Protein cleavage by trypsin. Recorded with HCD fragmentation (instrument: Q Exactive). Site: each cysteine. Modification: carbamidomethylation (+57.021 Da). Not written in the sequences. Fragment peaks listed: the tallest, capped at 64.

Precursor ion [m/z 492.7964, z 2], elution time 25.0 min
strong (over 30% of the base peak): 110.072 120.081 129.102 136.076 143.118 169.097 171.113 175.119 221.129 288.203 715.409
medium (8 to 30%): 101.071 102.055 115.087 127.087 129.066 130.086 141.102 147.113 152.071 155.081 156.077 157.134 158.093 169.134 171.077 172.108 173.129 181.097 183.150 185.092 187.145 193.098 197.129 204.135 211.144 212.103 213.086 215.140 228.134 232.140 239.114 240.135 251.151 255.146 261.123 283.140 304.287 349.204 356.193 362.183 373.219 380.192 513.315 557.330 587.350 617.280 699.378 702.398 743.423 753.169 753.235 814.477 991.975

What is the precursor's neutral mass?
983.578 Da, obtained as 2 × (m/z − 1.00728).

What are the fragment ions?
mz,ion
175.119,y1 +R
373.219,y3 +PT
587.350,y5 +TL
715.409,y6 +Q
814.477,y7 +V
171.113,b2 +VA
158.093,y1-NH3
356.193,y3-NH3
349.204,y6-H2O²⁺
143.118,a2
101.071,imm Q

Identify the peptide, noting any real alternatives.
{"VAVQTLPTR": 0.99}

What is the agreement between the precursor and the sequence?
The calculated value is m/z 492.7955, and the resulting error is +1.9 ppm.

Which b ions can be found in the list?
b2.

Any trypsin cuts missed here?
No, none.

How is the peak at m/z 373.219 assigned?
m/z 373.219 is due to y3, that is, the last 3 residues (PTR), charge 1+.